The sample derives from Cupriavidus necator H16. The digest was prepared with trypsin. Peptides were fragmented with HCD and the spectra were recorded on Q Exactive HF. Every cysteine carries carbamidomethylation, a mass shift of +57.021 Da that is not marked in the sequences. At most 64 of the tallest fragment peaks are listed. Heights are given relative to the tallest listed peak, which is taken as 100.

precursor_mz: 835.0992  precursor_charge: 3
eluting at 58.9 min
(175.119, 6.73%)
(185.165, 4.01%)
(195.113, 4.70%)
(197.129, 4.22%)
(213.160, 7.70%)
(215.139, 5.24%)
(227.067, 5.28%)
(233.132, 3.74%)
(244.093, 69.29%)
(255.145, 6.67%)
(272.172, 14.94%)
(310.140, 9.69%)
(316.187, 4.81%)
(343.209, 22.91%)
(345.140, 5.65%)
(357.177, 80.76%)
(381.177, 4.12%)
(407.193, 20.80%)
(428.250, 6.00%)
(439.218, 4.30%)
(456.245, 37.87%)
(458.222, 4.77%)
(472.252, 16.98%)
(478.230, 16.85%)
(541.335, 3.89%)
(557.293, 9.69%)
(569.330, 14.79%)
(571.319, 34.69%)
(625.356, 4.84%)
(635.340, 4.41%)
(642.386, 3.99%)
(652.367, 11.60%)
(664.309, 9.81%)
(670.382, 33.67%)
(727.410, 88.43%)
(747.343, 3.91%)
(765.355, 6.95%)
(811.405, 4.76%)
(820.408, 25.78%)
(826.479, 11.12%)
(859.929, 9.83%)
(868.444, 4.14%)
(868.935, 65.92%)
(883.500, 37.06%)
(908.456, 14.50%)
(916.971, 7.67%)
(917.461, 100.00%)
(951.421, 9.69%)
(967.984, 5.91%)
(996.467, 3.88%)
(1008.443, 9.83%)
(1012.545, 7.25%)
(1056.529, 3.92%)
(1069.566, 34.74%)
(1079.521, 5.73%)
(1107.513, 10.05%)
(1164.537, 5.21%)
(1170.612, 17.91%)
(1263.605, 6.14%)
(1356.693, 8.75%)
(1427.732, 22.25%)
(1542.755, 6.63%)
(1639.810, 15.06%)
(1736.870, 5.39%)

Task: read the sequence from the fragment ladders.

In neutral form, the 3+ precursor at m/z 835.0992 has a mass of 2502.276 Da.

In the y series, reading runs from the C-terminus and begins at water plus a proton (19.018):
y1 175.119: +156.101 = R
y2 272.172: +97.053 = P
y3 343.209: +71.037 = A
y4 472.252: +129.043 = E
y5 571.319: +99.067 = V
y? 727.410: +156.091 = a gap (could be R, or G + V, in either order)
y? 826.479: +99.069 = V
y? 883.500: +57.021 = G
y? 1012.545: +129.045 = E
y? 1069.566: +57.021 = G
y? 1170.612: +101.046 = T
y? 1356.693: +186.081 = W
y? 1427.732: +71.039 = A
y? 1542.755: +115.023 = a gap consistent with D
y? 1639.810: +97.055 = P
y? 1736.870: +97.060 = P
Subtracting the last y ion from MH+: 766.41 = an unread stretch

Here is the b series, read from the N-terminus and starting from a proton (1.007):
b2 244.093: +243.086 = a gap (could be D + Q, or E + N, or G + W, in either order)
b3 357.177: +113.084 = L/I
b4 456.245: +99.068 = V
b5 569.330: +113.085 = L/I
b6 670.382: +101.052 = T

The complement of y 1736.870 lies 97.04 from b 670.382: P

From these steps alone: {243.086}LVLTPPP{115.023}AWTGEGV{156.091}VEAPR. I and L are not distinguished.

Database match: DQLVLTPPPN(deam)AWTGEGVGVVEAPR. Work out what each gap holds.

- DQ: calculated 243.086, observed 243.086
- N(deam): calculated 115.027, observed 115.023
- GV: calculated 156.090, observed 156.091
Whole peptide: calculated 2502.275 Da, measured 2502.276.

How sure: secure, 98%
Peak identities: y18^2 = 917.461, y7 = 727.410, b3 = 357.177, b2 = 244.093, y17^2 = 868.935, b4 = 456.245, y9 = 883.500, y11 = 1069.566, y5 = 571.319, b6 = 670.382, y16^2 = 820.408, y3 = 343.209, y14 = 1427.732, int PPPN(deam) = 407.193, y12 = 1170.612, y4 = 472.252, int PPPN(deam)A = 478.230, y16 = 1639.810, y2 = 272.172, b5 = 569.330, y18-18^2 = 908.456, b6-18 = 652.367, y8 = 826.479, y17-18^2 = 859.929, int PPPN(deam)AW = 664.309, int PPN(deam) = 310.140, y13 = 1356.693, int LV = 213.160, y10 = 1012.545, y1 = 175.119, y2-17 = 255.145, y15 = 1542.755, a4 = 428.250, y19^2 = 967.984, int TGEG = 345.140, y17 = 1736.870, b2-17 = 227.067, int LT = 215.139, y16-18^2 = 811.405, int PP = 195.113, b4-17 = 439.218, int LT-18 = 197.129, int PPN(deam)A = 381.177, int LV-28 = 185.165, a6 = 642.386, a5 = 541.335